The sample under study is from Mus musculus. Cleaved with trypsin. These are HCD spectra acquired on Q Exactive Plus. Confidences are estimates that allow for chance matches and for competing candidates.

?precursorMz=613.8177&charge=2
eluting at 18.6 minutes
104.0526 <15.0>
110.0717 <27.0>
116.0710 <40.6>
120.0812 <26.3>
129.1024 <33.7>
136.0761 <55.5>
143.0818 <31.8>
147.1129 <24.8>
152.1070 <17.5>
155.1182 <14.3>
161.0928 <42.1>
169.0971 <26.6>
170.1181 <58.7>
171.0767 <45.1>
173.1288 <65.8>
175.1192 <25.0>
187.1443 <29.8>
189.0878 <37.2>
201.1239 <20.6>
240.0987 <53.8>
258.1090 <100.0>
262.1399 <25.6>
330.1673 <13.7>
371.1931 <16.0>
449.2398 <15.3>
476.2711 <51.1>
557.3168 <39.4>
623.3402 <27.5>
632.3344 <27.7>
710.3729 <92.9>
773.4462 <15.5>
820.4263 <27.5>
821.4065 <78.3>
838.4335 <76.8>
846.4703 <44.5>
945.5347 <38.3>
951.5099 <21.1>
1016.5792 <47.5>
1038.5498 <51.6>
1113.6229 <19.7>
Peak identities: y1 +K at 147.1129; y2 +D at 262.1399; y3 +K[hydroxyisobutyryl] at 476.2711; y4 +F at 623.3402; y5 +S at 710.3729; y6 +Q at 838.4335; y7 +I at 951.5099; y8 +S at 1038.5498; b2 +ST at 189.0878; y1-H2O at 129.1024; y6-H2O at 820.4263; y6-NH3 at 821.4065; b2-H2O at 171.0767; b3-H2O at 258.1090; b4-H2O at 371.1931; a2 at 161.0928; internal SI-CO at 173.1288; internal SI at 201.1239; internal K[hydroxyisobutyryl]D at 330.1673; internal SFK[hydroxyisobutyryl] at 449.2398; Imm-F at 120.0812
Likeliest peptide: STSIQSFK[hydroxyisobutyryl]DK [strong]
Chemical formula: C53H87N13O20 | Calculated monoisotopic mass: 1225.6190 Da | Precursor mass error: +1.5 ppm | Bond coverage: 8 of 9 | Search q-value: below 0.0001 | Taxon: Mus musculus